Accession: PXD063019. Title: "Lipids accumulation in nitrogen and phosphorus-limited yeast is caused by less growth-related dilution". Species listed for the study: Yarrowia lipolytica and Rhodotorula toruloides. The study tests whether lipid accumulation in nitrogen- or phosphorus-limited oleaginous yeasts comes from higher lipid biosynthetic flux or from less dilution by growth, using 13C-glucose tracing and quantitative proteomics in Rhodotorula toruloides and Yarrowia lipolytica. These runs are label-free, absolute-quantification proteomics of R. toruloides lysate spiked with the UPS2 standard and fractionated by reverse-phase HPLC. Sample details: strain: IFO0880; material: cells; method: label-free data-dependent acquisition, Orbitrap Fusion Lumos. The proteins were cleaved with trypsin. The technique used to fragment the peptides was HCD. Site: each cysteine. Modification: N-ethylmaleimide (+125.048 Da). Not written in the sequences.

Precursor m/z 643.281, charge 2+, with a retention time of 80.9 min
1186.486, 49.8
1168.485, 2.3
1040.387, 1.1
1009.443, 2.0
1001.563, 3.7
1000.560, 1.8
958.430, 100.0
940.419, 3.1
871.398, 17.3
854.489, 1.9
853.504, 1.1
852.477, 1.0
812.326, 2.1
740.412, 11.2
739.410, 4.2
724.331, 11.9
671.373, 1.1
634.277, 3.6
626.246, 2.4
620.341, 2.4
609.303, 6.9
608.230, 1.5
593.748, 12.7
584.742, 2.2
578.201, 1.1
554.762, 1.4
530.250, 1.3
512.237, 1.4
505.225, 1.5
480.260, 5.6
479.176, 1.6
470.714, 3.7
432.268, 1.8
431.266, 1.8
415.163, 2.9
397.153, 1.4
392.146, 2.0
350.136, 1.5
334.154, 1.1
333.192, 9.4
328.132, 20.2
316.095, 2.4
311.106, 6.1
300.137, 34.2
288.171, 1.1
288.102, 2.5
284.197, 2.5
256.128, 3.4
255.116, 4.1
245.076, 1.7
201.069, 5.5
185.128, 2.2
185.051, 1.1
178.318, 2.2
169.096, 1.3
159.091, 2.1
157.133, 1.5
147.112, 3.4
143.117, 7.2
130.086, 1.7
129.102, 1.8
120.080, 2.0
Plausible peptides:
- VCSFDEFWK - confident
PTMs: only the fixed ones
Bond coverage: 8 of 8
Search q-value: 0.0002
Neutral mass: 1284.547 Da
Order taken from the database: none
Peak labels:
Imm-F 120.080
y1-H2O 129.102
y1-NH3 130.086
y1 147.112
Imm-W 159.091
int(DE) 245.076
int(CS-CO) 288.102
a2 300.137
int(CS) 316.095
b2 328.132
y2 333.192
int(FW) 334.154
int(SFD) 350.136
int(FDE) 392.146
b3-H2O 397.153
b3 415.163
y7-H2O^2+ 470.714
int(SFDE) 479.176
y3 480.260
y8-H2O^2+ 584.742
y8^2+ 593.748
y4 609.303
parent-H2O^2+ 634.277
y5 724.331
y6 871.398
y7-H2O 940.419
y7 958.430
y8-H2O 1168.485
y8 1186.486